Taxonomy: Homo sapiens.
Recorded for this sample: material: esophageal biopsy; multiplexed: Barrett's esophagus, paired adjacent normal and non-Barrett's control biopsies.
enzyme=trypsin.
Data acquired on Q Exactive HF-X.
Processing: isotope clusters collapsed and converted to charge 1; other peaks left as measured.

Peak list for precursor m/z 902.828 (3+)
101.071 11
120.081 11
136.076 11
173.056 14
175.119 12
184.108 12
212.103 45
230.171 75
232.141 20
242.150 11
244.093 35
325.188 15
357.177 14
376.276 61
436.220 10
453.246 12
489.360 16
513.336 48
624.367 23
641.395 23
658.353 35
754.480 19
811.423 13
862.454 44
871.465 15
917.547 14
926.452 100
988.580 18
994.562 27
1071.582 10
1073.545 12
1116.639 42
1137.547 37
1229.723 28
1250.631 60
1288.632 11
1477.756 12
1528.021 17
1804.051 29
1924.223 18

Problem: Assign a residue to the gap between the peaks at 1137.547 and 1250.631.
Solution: The residue mass of leucine or isoleucine (L/I) is 113.084, which matches the gap of 113.084.

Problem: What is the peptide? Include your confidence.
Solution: [TMT6plex]-YLM[Oxidation]ASDPNLQVLGAAYIQHK[TMT6plex] (confidence 99%)

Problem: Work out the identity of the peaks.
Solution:
376.276: y1
513.336: y2
641.395: y3
754.480: y4
917.547: y5
988.580: y6
1116.639: y8
1229.723: y9
811.423: b5
926.452: b6
1137.547: b8
1250.631: b9
1477.756: b11
624.367: y3-NH3
862.454: b6-CH4SO
1073.545: b8-CH4SO
184.108: int PN-CO
212.103: int PN
242.150: int LQ
325.188: int PNL
453.246: int PNLQ
101.071: imm(Q)
136.076: imm(Y)
230.171: intact tag

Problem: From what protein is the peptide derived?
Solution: Plakophilin-3 (PKP3, Q9Y446), residues 327 to 346.

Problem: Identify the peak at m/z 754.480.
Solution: The ion y4 accounts for m/z 754.480: the last 4 residues (IQHK), charge 1+.

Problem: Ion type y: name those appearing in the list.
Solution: y1, y2, y3, y4, y5, y6, y8 and y9.

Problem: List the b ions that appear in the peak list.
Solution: b5, b6, b8, b9 and b11.